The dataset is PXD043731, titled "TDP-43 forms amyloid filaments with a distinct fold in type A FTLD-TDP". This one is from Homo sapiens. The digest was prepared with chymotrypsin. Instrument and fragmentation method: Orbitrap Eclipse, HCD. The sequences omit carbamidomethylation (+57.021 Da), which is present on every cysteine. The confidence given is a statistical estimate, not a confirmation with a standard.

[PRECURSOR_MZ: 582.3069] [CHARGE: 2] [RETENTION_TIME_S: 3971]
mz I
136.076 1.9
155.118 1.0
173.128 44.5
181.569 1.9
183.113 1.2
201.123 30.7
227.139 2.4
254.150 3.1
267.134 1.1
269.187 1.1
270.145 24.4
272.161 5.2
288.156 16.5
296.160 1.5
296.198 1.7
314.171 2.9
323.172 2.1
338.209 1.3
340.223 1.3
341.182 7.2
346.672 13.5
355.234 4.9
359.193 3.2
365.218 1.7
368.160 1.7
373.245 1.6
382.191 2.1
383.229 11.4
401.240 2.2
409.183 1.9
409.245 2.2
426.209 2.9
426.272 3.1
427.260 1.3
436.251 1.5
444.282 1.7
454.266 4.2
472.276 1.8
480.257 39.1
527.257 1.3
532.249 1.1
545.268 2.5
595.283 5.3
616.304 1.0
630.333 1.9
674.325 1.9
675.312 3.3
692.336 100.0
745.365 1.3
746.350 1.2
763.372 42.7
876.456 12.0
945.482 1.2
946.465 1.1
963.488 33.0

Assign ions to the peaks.
y2: 267.13
y4: 480.26
y5: 595.28
y6: 692.34
y6(2+): 346.67
y7: 763.37
y7(2+): 382.19
y8: 876.46
y9: 963.49
b2: 201.12
b3: 288.16
b4: 401.24
b5: 472.28
y6-18: 674.33
y6-17: 675.31
y7-18: 745.37
y7-17: 746.35
y9-18: 945.48
y9-17: 946.47
b2-18: 183.11
b3-18: 270.15
b4-18: 383.23
b5-18: 454.27
a2: 173.13
a4: 373.25
a5: 444.28
int(SLA-18): 254.15
int(SLA): 272.16
int(PDGR): 426.21
int(PDGRT): 527.26

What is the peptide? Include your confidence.
SLSLAPDGRTF
Est. probability: 99%

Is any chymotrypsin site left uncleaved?
2: after L2 and L4.

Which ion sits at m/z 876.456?
The ion observed at m/z 876.456 is y8. It represents the last 8 residues (LAPDGRTF), charge 1+.